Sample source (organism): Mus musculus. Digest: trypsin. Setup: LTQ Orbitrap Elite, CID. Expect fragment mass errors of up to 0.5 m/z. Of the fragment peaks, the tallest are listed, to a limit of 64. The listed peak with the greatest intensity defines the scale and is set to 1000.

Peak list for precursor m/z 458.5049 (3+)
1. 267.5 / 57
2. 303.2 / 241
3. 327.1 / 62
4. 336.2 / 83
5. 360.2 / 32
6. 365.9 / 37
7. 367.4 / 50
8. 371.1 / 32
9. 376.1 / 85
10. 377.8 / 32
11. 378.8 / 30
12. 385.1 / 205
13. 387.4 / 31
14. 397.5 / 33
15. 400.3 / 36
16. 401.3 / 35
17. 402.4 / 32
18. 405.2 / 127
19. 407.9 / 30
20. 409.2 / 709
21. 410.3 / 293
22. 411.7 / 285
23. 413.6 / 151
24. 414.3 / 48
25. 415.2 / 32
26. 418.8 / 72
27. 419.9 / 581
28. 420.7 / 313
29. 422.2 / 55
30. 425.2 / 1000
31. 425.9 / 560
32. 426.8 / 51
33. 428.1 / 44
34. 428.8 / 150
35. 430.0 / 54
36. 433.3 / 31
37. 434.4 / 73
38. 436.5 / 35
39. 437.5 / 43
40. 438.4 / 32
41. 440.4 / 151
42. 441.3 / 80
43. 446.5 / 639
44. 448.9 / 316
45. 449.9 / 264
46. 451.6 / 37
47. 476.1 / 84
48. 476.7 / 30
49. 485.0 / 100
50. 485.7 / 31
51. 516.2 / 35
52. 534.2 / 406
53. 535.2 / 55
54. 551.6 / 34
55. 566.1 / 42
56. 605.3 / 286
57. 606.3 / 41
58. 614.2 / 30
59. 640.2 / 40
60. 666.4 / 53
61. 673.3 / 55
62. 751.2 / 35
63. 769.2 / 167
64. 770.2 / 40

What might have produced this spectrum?
EIS(+79.97)DDEAEEEK (prob. 0.99)

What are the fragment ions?
| m/z | ion |
|---|---|
| 303.2 | y5^2+ |
| 336.2 | b6-H3PO4^2+ |
| 376.1 | b6-H2O^2+ |
| 385.1 | b6^2+ |
| 405.2 | y3 |
| 411.7 | b7-H2O^2+ |
| 476.1 | b8-H2O^2+ |
| 485.0 | b8^2+ |
| 516.2 | y4-H2O |
| 534.2 | y4 |
| 535.2 | y4 isotope |
| 605.3 | y5 |
| 606.3 | y5 isotope |
| 640.2 | b5 |
| 769.2 | b6 |
| 770.2 | b6 isotope |

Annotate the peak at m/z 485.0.
m/z 485.0 is assigned as b8^2+, that is, the first 8 residues (EISDDEAE), charge 2+.

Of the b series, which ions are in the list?
b5, b6 and b8.